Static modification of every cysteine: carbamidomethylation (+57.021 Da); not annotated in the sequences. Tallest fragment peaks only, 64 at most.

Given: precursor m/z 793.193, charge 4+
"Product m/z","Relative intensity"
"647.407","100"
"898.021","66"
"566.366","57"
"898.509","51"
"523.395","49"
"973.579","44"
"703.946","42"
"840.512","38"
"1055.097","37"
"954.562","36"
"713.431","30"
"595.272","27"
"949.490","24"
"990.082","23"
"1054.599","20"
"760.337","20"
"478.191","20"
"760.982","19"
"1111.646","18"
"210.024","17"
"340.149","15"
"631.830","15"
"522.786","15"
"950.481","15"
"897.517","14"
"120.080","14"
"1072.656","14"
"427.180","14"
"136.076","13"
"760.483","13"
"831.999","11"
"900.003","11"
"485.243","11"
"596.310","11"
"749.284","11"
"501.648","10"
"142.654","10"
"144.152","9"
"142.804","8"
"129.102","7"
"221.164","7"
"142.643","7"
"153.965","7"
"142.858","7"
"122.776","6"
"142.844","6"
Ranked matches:
  K(+4.03)DGNASGTTLLEALDCILPPTR(+6.02)PTDK(+4.03)PLR(+6.02) - good
Formula: C123[13C]12H221[2H]8N39O45S | Calculated mass: 3168.7455 Da | Cleavages seen: 10 of 28 | Neutral mass: 3168.743 Da
Fragment assignments: 647.407 is y11^2 | 898.021 is y15^2 | 523.395 is y4 | 703.946 is y12^2 | 840.512 is y14^2 | 1055.097 is y18^2 iso1 | 954.562 is y16^2 | 949.490 is b10 | 990.082 is y17^2 | 1054.599 is y18^2 | 760.982 is y13^2 iso1 | 631.830 is b13^2 | 522.786 is b11-H2O^2 | 760.483 is y13^2 | 831.999 is y14-NH3^2 | 596.310 is b12^2

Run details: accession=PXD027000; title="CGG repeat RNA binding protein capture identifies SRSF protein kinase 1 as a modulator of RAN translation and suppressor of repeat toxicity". The sample originates from Homo sapiens. Conditions of this sample: strain: HEK293T; material: cells; extract: FLAG pull-down of PP7-tagged RNA. The digestion used trypsin. Recorded with HCD fragmentation (instrument: Orbitrap Fusion).